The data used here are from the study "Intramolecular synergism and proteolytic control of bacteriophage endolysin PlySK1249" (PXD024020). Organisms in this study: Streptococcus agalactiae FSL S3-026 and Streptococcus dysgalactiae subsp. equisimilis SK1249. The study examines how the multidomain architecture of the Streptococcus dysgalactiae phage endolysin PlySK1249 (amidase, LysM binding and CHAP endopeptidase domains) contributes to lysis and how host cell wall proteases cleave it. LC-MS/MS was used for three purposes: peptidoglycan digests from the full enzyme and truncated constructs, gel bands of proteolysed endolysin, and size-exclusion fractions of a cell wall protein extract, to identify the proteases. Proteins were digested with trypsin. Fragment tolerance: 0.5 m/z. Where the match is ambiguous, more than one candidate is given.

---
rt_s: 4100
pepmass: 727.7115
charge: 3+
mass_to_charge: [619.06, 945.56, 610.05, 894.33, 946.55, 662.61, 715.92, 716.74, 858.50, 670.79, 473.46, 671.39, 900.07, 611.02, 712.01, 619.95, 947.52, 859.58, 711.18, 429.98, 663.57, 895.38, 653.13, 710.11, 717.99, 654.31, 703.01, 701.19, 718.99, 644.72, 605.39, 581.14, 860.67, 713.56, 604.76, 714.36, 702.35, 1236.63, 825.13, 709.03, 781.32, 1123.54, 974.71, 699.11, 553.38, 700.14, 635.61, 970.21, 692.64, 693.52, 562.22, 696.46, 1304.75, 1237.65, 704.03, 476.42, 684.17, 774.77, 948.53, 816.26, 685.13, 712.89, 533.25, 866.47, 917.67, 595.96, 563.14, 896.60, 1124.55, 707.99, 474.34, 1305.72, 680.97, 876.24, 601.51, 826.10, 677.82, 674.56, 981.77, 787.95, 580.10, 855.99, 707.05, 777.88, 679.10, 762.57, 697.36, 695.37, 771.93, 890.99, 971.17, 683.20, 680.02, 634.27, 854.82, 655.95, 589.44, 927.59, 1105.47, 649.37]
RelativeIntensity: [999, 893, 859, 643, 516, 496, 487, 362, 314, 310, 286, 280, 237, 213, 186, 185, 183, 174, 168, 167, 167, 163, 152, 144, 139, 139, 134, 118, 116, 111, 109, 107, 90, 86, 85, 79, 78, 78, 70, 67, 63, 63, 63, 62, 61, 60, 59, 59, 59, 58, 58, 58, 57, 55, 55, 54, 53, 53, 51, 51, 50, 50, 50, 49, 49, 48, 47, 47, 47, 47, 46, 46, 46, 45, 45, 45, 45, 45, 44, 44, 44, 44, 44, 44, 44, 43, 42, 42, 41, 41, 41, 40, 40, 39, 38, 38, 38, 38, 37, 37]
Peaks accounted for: {"y4": 476.42, "y5": 589.44, "y8": 858.50, "y8++": 429.98, "y9": 945.56, "y9++": 473.46, "y12++": 644.72, "y13++": 701.19, "b5": 533.25, "b6": 634.27, "b7": 781.32, "b8": 894.33, "b10": 1123.54, "b11": 1236.63, "b11++": 619.06, "b12++": 662.61, "b13++": 711.18, "b11-H2O++": 610.05, "y8 M+1": 859.58, "b8 M+1": 895.38, "y9 M+1": 946.55, "b10 M+1": 1124.55, "b11 M+1": 1237.65}
Putative peptide: SDQTTTFIQTISPTAIEISK (99%)
Modifications: none
Chemical formula: C95H157N23O35
Monoisotopic mass: 2180.1212 Da
Matched intensity: 49%
Cleavages seen: 10 of 19